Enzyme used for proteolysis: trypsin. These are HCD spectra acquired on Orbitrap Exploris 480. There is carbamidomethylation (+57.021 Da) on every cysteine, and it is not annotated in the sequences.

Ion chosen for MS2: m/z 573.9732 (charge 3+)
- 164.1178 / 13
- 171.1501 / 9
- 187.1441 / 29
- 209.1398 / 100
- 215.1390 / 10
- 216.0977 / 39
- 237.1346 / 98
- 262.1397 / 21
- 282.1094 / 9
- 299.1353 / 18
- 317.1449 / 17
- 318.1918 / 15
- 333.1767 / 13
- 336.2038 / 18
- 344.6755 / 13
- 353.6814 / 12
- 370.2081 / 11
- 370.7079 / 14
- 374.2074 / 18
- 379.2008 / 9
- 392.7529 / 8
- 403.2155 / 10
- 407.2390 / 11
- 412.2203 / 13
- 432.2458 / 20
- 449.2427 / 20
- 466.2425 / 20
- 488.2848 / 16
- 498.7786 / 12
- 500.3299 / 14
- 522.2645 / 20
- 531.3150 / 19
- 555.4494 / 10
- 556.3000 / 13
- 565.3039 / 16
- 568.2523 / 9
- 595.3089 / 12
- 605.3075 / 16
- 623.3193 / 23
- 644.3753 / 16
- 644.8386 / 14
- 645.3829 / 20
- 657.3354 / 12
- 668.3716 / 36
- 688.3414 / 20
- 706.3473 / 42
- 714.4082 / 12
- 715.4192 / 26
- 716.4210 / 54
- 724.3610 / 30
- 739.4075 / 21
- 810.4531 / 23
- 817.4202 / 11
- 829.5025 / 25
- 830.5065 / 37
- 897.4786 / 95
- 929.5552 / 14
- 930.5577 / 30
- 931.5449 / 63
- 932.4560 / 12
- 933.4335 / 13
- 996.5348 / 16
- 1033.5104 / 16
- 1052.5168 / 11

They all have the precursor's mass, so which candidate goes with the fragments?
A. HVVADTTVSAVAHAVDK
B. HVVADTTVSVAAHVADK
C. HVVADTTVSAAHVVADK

Option C, HVVADTTVSAAHVVADK. The matched b and y ions number 18 for A, 17 for B and 22 for C.

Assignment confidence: 0.99
Fragment annotation: 209.14 is a2, 237.13 is b2, 897.48 is y9, 706.35 is b7-H2O, 668.37 is y6, 724.36 is b7, 810.45 is y8, 623.32 is b6, 739.41 is y7, 262.14 is y2, 522.26 is b5, 432.25 is y4, 449.24 is y9++, 531.32 is y5, 336.20 is b3, 996.53 is y10, 605.31 is b6-H2O, 318.19 is b3-H2O, 644.84 is b13++, 333.18 is y3, 412.22 is b8++, 595.31 is b12++, 657.34 is y13++, 498.78 is y10++, 353.68 is b7-H2O++, 407.24 is b4, 370.21 is y7++, 403.22 is b8-H2O++